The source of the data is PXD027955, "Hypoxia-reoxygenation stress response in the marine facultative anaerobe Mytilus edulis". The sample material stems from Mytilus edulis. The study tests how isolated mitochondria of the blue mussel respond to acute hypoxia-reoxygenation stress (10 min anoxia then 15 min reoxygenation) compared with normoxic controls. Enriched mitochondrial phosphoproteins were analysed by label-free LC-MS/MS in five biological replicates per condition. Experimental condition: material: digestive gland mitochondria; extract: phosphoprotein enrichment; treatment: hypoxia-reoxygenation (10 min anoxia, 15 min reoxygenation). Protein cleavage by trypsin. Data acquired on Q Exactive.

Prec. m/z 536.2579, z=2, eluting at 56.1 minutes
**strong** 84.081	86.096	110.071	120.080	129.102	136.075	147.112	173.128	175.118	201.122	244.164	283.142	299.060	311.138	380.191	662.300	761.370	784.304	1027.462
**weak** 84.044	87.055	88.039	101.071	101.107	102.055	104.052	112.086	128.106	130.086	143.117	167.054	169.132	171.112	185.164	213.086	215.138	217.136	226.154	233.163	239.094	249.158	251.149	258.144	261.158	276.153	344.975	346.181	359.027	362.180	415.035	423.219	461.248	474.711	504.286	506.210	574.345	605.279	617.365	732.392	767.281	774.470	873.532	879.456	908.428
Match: YFVGVC[+57.0215]GGGR (99%)
Mass error: +4.2 ppm
Matched intensity: 26%
Cleavages seen: 7 of 9
Order not fixed by the main ion series: none
Peak identities:
y1	175.12
y4	346.18
y5	506.21
y6	605.28
y7	662.30
y8	761.37
y9	908.43
b2	311.14
a2	283.14
immonium R-NH3	112.09
immonium F	120.08
immonium Y	136.08